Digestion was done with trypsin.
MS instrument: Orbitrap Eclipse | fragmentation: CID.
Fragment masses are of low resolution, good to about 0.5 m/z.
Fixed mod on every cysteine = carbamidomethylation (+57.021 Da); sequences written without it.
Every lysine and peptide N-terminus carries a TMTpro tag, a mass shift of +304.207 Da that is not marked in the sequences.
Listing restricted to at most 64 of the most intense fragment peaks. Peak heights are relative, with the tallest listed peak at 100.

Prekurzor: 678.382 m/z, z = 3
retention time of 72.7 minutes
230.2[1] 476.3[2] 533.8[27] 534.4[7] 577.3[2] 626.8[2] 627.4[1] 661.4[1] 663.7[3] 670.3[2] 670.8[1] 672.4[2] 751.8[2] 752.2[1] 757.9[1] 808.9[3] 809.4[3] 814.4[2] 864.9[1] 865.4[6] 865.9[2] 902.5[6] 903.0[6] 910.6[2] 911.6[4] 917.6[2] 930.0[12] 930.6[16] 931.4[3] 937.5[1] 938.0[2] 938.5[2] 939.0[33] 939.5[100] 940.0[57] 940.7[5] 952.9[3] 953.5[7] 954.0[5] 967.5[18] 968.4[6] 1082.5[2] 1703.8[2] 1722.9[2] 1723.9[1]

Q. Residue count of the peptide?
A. A total of 11 residues.

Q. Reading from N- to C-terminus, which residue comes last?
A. R, arginine.

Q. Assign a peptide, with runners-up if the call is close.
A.
1. TIKDWSYNLER [confident, 99%]

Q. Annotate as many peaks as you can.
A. 476.3: b3++ | 533.8: b4++ | 626.8: b5++ | 751.8: b7++ | 808.9: b8++ | 865.4: b9++ | 930.0: b10++ | 967.5: y7 | 968.4: y7 M+1 | 1082.5: y8

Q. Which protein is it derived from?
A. FAD-binding protein (KY5_6674, A0A291QJE3), residues 274 to 284.

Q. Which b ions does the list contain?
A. b3, b4, b5, b7, b8, b9 and b10.

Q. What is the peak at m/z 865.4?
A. At m/z 865.4: b9++, corresponding to the first 9 residues (TIKDWSYNL), charge 2+.